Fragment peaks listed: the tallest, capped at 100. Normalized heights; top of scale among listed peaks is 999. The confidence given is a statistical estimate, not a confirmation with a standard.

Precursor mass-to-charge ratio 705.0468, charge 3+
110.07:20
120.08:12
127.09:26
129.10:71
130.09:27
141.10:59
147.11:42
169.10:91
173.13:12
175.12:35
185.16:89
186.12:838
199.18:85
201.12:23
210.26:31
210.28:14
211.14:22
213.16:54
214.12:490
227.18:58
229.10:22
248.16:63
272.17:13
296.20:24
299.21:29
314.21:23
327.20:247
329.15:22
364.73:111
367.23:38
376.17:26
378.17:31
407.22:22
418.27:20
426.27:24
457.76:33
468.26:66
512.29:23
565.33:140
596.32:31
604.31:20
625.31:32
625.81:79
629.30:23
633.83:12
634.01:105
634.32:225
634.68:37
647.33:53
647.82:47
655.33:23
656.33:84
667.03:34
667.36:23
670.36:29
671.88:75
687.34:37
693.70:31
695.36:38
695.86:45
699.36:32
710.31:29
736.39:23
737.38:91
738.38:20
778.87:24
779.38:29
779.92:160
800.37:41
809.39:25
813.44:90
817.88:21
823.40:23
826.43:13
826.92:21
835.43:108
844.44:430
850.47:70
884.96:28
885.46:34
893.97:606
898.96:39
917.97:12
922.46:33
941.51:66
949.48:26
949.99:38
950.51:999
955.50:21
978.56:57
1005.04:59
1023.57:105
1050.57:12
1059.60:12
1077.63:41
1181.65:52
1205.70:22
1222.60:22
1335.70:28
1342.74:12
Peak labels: 147.11 [y1 +K]; 248.16 [y2 +T]; 418.27 [y4 +GL]; 565.33 [y5 +F]; 737.38 [y7 +GD]; 850.47 [y8 +I]; 978.56 [y9 +K]; 1077.63 [y10 +V]; 1205.70 [y11 +Q]; 1342.74 [y12 +H]; 671.88 [y12 2+]; 736.39 [y13 2+ +E]; 779.92 [y14 2+ +S]; 844.44 [y15 2+ +E]; 893.97 [y16 2+ +V]; 596.32 [y16 3+]; 950.51 [y17 2+ +L]; 634.01 [y17 3+]; 667.03 [y18 3+ +V]; 214.12 [b2 +NV]; 327.20 [b3 +L]; 426.27 [b4 +V]; 129.10 [y1-H2O]; 130.09 [y1-NH3]; 201.12 [y4-NH3 2+]; 835.43 [y15-H2O 2+]; 884.96 [y16-H2O 2+]; 885.46 [y16-NH3 2+]; 941.51 [y17-H2O 2+]; 186.12 [a2]; 299.21 [a3]; 185.16 [int(VL-CO)]; 213.16 [int(VL)]; 110.07 [imm H]; 120.08 [imm F]
Rank 1: NVLVESEHQVKIGDFGLTK [confident, 99%]
Chemical formula: C94H153N25O30
Mass error: -1.4 ppm
Matched intensity: 67%
Bonds covered: 16 of 18
From protein: Tyrosine-protein kinase JAK1 (JAK1, P23458)

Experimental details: The sample derives from Homo sapiens. Digest: trypsin. Fragmentation mode: HCD.